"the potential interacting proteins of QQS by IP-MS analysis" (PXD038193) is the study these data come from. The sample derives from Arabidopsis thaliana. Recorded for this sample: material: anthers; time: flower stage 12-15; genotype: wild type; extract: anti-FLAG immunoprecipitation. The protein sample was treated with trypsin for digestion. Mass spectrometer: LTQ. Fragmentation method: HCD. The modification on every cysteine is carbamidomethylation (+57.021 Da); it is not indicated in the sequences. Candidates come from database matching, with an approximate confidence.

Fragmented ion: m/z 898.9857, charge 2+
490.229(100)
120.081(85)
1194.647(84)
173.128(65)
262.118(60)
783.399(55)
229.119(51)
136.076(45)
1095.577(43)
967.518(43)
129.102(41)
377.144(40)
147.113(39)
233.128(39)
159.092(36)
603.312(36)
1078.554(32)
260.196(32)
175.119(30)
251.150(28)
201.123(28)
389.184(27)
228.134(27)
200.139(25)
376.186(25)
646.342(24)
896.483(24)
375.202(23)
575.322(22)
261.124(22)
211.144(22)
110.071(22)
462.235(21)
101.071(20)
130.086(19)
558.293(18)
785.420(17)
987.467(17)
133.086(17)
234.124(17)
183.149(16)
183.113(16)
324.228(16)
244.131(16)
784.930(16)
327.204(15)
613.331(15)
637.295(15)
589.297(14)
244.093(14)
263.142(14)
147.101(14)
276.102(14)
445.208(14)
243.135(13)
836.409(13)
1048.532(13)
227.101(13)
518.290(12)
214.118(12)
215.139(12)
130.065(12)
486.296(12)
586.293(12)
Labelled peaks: 101.071 [Q immonium]; 110.071 [H immonium]; 120.081 [F immonium]; 129.102 [y1-H2O]; 130.086 [y1-NH3]; 147.113 [y1]; 200.139 [internal NI-CO]; 201.123 [a2]; 215.139 [internal EL-CO]; 228.134 [internal NI]; 229.119 [b2]; 234.124 [internal FN-CO]; 243.135 [internal EL]; 251.150 [internal IH]; 260.196 [y2]; 262.118 [internal FN]; 327.204 [internal NIV]; 375.202 [internal FNI]; 376.186 [b3]; 377.144 [internal DFN]; 462.235 [a4]; 490.229 [b4]; 575.322 [a5]; 586.293 [b5-NH3]; 603.312 [b5]; 646.342 [y5]; 783.399 [y6]; 784.930 [y13++]; 896.483 [y7]; 967.518 [y8]; 1078.554 [y9-NH3]; 1095.577 [y9]; 1194.647 [y10]
Leading candidate: IDFNIVQAIHQEELK [0.99]
Mods: none
Molecular formula: C81H129N21O25
Calculated monoisotopic mass: 1795.9468 Da
Bonds covered: 11 of 14
Residues whose order the peaks leave open: I1-D2, Q11-E13